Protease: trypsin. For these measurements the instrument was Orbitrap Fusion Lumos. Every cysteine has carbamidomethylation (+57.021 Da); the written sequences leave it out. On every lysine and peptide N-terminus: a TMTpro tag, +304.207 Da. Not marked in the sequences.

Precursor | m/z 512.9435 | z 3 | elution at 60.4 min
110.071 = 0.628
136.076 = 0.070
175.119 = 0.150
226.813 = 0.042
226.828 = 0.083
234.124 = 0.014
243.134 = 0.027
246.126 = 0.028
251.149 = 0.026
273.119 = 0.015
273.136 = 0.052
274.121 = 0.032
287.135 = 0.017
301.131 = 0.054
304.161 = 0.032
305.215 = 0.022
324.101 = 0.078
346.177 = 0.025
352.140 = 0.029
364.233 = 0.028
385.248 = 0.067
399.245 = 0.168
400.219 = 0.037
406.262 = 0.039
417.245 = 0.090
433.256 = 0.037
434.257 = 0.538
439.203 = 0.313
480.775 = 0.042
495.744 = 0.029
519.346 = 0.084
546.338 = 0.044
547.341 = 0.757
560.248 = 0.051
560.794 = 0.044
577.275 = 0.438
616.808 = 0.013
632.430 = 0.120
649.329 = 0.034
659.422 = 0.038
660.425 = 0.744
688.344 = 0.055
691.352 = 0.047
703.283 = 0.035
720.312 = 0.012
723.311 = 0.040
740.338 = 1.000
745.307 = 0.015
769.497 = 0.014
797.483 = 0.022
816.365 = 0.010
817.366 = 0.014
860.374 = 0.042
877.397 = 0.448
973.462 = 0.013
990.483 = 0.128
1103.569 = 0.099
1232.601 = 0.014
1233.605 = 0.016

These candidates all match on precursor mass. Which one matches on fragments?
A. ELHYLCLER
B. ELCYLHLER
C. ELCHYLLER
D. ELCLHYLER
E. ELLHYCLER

E, ELLHYCLER.

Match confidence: 0.99
Peak labels:
740.338 → y5
547.341 → b2
660.425 → b3
110.071 → imm(H)
434.257 → b1
877.397 → y6
577.275 → y4
439.203 → y6++
399.245 → b4++
175.119 → y1
990.483 → y7
632.430 → a3
1103.569 → y8
417.245 → y3
519.346 → a2
324.101 → int YC
136.076 → imm(Y)
301.131 → int HY
273.136 → int HY-CO
560.248 → y4-NH3
560.794 → b6++
860.374 → y6-NH3
480.775 → b5++
723.311 → y5-NH3
406.262 → a1
400.219 → y3-NH3
304.161 → y2
274.121 → int CL
495.744 → y7++
364.233 → int LLH
246.126 → int CL-CO
243.134 → int LE
251.149 → int LH
305.215 → cleaved tag
797.483 → b4
287.135 → y2-NH3
973.462 → y7-NH3